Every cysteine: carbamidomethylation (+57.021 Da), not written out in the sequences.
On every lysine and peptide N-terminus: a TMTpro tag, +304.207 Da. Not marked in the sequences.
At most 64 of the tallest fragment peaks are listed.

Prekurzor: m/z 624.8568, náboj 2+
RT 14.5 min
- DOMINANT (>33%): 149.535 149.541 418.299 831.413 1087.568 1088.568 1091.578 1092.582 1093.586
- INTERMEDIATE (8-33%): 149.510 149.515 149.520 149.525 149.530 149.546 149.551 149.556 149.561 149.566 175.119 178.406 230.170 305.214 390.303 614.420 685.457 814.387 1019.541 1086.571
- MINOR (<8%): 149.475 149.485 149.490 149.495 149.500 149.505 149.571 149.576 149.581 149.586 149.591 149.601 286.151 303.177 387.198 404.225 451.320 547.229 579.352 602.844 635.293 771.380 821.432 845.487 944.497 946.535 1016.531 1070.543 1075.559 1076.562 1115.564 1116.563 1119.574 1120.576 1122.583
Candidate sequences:
1. LPVACTQR (confidence 99%)
Mods: only the fixed ones
Precursor error: +0.8 ppm
Matched intensity: 30%
Cleavages seen: 6 of 7
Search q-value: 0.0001
Precursor neutral mass: 1247.699 Da
Order not fixed by the main ion series: P2-V3
Marked peaks:
| m/z | ion |
|---|---|
| 175.119 | y1 +R |
| 303.177 | y2 +Q |
| 404.225 | y3 +T |
| 635.293 | y5 +AC |
| 831.413 | y7 +PV |
| 418.299 | b1 +L |
| 614.420 | b3 +PV |
| 685.457 | b4 +A |
| 845.487 | b5 +C |
| 946.535 | b6 +T |
| 286.151 | y2-NH3 |
| 387.198 | y3-NH3 |
| 547.229 | y4-NH3 |
| 814.387 | y7-NH3 |
| 390.303 | a1 |
| 305.214 | tag ion |

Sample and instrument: Sample species: Homo sapiens. Enzyme used for proteolysis: trypsin. The peptide ions were fragmented by HCD; the mass spectrometer was Orbitrap Fusion Lumos.